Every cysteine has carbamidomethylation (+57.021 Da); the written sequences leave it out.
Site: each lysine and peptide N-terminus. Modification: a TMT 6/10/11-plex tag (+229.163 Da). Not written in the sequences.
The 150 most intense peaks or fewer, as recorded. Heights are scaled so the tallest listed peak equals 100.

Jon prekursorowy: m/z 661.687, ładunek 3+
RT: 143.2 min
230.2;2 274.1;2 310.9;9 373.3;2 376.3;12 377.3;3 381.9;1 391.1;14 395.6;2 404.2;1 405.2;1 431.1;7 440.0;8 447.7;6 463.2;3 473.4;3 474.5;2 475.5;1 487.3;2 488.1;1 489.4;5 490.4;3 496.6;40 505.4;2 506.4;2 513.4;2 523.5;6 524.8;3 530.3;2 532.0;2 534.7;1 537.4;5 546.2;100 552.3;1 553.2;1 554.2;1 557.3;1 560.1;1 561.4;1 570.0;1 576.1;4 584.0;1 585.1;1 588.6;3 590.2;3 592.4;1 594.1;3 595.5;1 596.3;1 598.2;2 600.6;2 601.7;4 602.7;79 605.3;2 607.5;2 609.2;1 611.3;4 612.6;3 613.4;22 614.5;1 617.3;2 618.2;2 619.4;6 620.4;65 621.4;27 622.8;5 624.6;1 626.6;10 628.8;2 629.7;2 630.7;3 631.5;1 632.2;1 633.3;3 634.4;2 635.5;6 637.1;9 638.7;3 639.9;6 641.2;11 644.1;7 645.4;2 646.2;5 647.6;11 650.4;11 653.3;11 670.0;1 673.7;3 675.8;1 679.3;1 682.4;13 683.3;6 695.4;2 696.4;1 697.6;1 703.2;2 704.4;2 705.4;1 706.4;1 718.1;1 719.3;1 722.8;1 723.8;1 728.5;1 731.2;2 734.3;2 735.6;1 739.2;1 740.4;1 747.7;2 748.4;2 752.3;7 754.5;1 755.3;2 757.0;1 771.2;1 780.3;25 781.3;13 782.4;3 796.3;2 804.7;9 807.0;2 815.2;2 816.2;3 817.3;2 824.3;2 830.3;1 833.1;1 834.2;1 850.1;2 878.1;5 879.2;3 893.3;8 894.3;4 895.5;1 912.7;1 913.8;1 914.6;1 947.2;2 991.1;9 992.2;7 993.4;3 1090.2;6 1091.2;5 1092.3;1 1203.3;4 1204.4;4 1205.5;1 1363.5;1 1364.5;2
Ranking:
1) DSCNTALVLCPFK [99%]
Chemical formula: C81[13C]8H145N19[15N]2O25S2
Explained intensity: 54%
Protein: TNF receptor-associated factor 4 (TRAF4, Q9BUZ4)
Protein positions: 241-253
Measured neutral mass: 1982.039 Da
Peaks accounted for: 310.9 y3^2, 376.3 y1, 377.3 y1 isotope, 391.1 y4^2, 496.6 y6^2 or b7^2, 546.2 b8^2, 602.7 b9^2, 620.4 y3, 621.4 y3 isotope, 682.4 b10^2, 780.3 y4, 781.3 y4 isotope, 804.7 b12^2, 878.1 b6, 879.2 b6 isotope, 893.3 y5, 894.3 y5 isotope, 991.1 b7, 992.2 b7 isotope, 1203.3 b9

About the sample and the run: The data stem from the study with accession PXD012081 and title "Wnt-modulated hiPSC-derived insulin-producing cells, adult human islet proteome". The sample material stems from Homo sapiens. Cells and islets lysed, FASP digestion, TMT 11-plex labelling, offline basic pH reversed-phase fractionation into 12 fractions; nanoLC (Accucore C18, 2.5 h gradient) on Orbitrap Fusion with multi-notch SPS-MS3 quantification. Sample details: run type: fraction series; material: hiPSC-derived pancreatic endocrine cells and adult pancreatic islets (mixed in TMT pool); extract: basic pH reversed-phase peptide fraction. The digestion used trypsin. Spectra were recorded on Orbitrap Fusion using CID fragmentation. Low-resolution MS/MS; allow 0.5 m/z on fragment masses.